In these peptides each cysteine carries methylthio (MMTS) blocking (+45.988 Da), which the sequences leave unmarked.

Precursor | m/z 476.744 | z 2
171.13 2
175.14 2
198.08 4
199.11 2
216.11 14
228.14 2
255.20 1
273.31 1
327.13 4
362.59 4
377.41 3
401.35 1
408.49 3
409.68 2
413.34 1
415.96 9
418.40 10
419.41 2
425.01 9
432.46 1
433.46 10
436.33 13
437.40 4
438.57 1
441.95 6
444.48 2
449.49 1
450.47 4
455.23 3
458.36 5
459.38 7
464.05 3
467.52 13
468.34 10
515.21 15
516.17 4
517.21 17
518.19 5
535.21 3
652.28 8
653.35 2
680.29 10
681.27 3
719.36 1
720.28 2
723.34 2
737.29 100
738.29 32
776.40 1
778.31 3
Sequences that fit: {"SKGYVNER": 0.99}
Formula: C40H65N13O14 | Calculated monoisotopic mass: 951.4774 Da | Share of listed intensity explained: 63% | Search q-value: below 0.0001 | Source protein: Plectin/eS10 N-terminal domain-containing protein (BEMITA_LOCUS1296, A0A9N9ZXQ0) | Position in protein: 75-82 | Taxon: Bemisia tabaci | Neutral mass: 951.473 Da
Labelled peaks: 737.29 (y6+) | 738.29 (y6+ isotope) | 517.21 (y4+) | 216.11 (b2+) | 436.33 (b4+) | 467.52 (p-H2O++) | 433.46 (y7++) | 680.29 (y5+) | 198.08 (b2-H2O+) | 437.40 (b4+ isotope) | 778.31 (b7+) | 535.21 (b5+) | 681.27 (y5+ isotope) | 175.14 (y1+) | 719.36 (y6-H2O+)

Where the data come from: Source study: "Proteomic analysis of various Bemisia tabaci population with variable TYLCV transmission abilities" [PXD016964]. The sample originates from Bemisia tabaci. Proteolysis: trypsin. Measurements were performed with LTQ Orbitrap Velos as the instrument. MS2 resolution: low (0.5 m/z tolerance).